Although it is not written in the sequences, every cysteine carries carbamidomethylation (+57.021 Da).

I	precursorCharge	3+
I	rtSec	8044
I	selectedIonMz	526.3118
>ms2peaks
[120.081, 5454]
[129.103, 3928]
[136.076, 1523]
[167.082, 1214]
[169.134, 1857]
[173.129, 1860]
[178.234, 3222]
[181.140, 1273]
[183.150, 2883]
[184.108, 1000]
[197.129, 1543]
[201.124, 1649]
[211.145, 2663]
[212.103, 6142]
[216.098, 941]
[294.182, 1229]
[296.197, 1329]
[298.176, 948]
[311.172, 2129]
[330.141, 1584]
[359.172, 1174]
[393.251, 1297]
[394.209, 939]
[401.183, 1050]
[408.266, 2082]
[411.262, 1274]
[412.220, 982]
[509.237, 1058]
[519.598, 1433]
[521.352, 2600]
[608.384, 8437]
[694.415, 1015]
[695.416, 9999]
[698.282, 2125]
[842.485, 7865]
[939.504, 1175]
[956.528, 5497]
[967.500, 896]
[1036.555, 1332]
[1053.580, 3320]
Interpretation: ISLPLPNFSSLNLR[Label:13C(6)] (very high)
Mods: a heavy SILAC label on R14
Molecular formula: C66[13C]6H119N19O20
Monoisotopic mass: 1575.9080 Da
Matched intensity: 71%
Cleavages seen: 10 of 13
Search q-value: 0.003
Protein: Vimentin (VIM, P08670)
Residues: 411-424
Species: Homo sapiens
Measured neutral mass: 1575.914 Da
Order not fixed by the main ion series: I1-S2, L3-P4, N12-L13
Labelled peaks: y1 at 181.140, y3 at 408.266, y4 at 521.352, y5 at 608.384, y6 at 695.416, y7 at 842.485, y8 at 956.528, y9 at 1053.580, b2 at 201.124, b4 at 411.262, y8-NH3 at 939.504, y9-NH3 at 1036.555, b3-H2O at 296.197, b4-H2O at 393.251, a2 at 173.129, internal LP-CO at 183.150, internal PN-CO at 184.108, internal LP at 211.145, internal PN at 212.103, internal SLP at 298.176, internal PNF at 359.172, immonium F at 120.081

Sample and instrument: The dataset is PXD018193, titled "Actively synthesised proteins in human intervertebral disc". Source organism: Homo sapiens. Recorded for this sample: material: annulus fibrosus; clinical group: adolescent idiopathic scoliosis (young, non-degenerated); treatment: ex vivo explant culture with heavy arginine and lysine in hypoxia (1% oxygen); time: 7 days; medium: arginine- and lysine-free alpha-MEM with 10% dialysed FBS, Arg6 and Lys4. Proteolytic enzyme: trypsin. Instrument: Orbitrap Fusion Lumos (fragmentation by HCD).